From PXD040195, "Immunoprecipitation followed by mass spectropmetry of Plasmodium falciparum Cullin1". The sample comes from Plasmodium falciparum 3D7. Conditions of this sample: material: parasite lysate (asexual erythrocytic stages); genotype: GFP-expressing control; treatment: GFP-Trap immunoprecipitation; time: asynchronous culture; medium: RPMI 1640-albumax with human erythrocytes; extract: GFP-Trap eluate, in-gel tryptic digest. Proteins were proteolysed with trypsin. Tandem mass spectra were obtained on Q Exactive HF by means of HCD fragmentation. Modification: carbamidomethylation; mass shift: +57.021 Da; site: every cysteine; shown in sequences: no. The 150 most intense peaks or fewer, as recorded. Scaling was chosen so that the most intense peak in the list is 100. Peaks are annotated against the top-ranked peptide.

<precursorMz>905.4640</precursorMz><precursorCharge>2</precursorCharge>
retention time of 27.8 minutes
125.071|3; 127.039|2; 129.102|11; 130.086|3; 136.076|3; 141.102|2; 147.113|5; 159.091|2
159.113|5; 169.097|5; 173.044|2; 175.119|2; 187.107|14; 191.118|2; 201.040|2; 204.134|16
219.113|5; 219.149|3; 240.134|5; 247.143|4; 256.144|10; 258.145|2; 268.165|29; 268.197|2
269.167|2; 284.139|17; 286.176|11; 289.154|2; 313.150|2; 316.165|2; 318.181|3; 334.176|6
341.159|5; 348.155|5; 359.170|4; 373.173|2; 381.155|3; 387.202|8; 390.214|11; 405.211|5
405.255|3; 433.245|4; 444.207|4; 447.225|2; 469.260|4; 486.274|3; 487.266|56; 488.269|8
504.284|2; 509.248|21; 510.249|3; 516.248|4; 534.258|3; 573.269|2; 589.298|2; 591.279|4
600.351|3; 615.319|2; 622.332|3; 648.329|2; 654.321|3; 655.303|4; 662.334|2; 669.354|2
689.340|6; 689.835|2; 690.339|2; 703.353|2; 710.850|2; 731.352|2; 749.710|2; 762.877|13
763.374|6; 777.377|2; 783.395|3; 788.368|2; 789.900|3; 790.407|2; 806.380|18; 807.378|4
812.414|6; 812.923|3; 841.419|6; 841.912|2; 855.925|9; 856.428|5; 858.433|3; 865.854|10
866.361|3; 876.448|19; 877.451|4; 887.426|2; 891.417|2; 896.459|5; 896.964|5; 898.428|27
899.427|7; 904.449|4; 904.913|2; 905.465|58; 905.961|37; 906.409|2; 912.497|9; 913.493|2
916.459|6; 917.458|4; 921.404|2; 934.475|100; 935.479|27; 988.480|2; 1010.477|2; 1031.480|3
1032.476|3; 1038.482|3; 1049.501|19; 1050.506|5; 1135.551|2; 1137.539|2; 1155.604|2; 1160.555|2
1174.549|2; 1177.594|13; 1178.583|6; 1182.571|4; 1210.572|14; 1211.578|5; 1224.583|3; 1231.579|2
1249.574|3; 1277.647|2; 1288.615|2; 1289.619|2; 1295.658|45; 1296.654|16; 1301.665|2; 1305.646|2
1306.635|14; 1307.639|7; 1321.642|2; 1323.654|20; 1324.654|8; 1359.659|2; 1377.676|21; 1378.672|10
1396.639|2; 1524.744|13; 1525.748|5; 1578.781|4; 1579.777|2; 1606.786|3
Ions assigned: 147.113 -> y1 +K | 204.134 -> y2 +G | 390.214 -> y3 +W | 487.266 -> y4 +P | 600.351 -> y5 +I | 912.497 -> y8 +PSQ | 1155.604 -> y10 +KD | 1306.635 -> y11 +E(na) | 1377.676 -> y12 +A | 689.340 -> y12++ | 1524.744 -> y13 +F | 762.877 -> y13++ | 812.414 -> y14++ +V | 855.925 -> y15++ +S | 187.107 -> b2 +VS | 286.176 -> b3 +V | 433.245 -> b4 +F | 504.284 -> b5 +A | 655.303 -> b6 +E(na) | 783.395 -> b7 +K | 898.428 -> b8 +D | 1210.572 -> b11 +PSQ | 1323.654 -> b12 +I | 662.334 -> b12++ | 710.850 -> b13++ +P | 1606.786 -> b14 +W | 129.102 -> y1-H2O | 130.086 -> y1-NH3 | 1359.659 -> y12-H2O | 169.097 -> b2-H2O | 268.165 -> b3-H2O | 486.274 -> b5-H2O | 1305.646 -> b12-H2O | 159.113 -> a2 | 1182.571 -> a11 | 1295.658 -> a12 | 1578.781 -> a14 | 896.459 -> precursor-H2O++ | 905.465 -> precursor++ | 191.118 -> internal FA-CO | 219.113 -> internal FA | 219.149 -> internal VF-CO | 247.143 -> internal VF | 256.144 -> internal PW-CO | 284.139 -> internal PW | 313.150 -> internal PSQ | 316.165 -> internal SVF-H2O | 318.181 -> internal VFA | 334.176 -> internal SVF | 341.159 -> internal PWG | 405.211 -> internal SVFA | 159.091 -> Imm-W | 269.167 -> b3-H2O 13C | 488.269 -> y4 13C | 763.374 -> y13++ 13C | 812.923 -> y14++ 13C | 856.428 -> y15++ 13C | 896.964 -> precursor-H2O++ 13C | 899.427 -> b8 13C | 905.961 -> precursor++ 13C | 913.493 -> y8 13C | 1211.578 -> b11 13C | 1296.654 -> a12 13C | 1307.639 -> y11 13C | 1324.654 -> b12 13C | 1378.672 -> y12 13C | 1525.748 -> y13 13C | 1579.777 -> a14 13C
Candidates, best first:
1. VSVFAEKDPSQIPWGK with a sodium ion in place of a proton (+21.982 Da); the site is not settled 90%
Protein: Glyceraldehyde-3-phosphate dehydrogenase (PF3D7_1462800, Q8IKK7); Residues: 74-89; Taxon: Plasmodium falciparum; Observed mass: 1808.913 Da